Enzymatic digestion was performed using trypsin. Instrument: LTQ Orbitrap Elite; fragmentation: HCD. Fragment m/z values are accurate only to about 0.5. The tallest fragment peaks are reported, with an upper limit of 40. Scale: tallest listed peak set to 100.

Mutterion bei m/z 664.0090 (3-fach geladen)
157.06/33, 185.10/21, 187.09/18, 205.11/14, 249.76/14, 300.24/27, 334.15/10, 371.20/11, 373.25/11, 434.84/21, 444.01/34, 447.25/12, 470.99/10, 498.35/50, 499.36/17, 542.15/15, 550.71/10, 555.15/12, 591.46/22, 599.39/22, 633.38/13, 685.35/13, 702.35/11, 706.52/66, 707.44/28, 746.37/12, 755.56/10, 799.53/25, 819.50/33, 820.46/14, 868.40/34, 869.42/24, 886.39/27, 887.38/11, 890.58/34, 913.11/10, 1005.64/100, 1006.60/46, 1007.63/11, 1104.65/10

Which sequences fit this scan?
LADVNGDNSVDAIDFALIK
Confidence: firm, 99%

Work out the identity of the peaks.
{"1005.64": "y9", "706.52": "y6", "1006.60": "y9 iso1", "890.58": "y8", "444.01": "b9++", "868.40": "b9-H2O", "157.06": "a2", "819.50": "y7", "707.44": "y6 iso1", "300.24": "b3", "886.39": "b9", "799.53": "b8", "591.46": "y5", "434.84": "b9-H2O++", "185.10": "b2", "820.46": "y7 iso1", "685.35": "b7", "371.20": "a4", "373.25": "y3", "887.38": "b9 iso1", "550.71": "b11++", "1104.65": "y10"}

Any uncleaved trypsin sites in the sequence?
There are none.

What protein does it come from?
cellulase (Ccel_0649, B8I7A6, Ruminiclostridium cellulolyticum), residues 502 to 520.

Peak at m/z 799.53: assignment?
mz=799.53; ion=b8; description=the first 8 residues (LADVNGDN), charge 1+

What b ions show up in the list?
b2, b3, b7, b8, b9 and b11.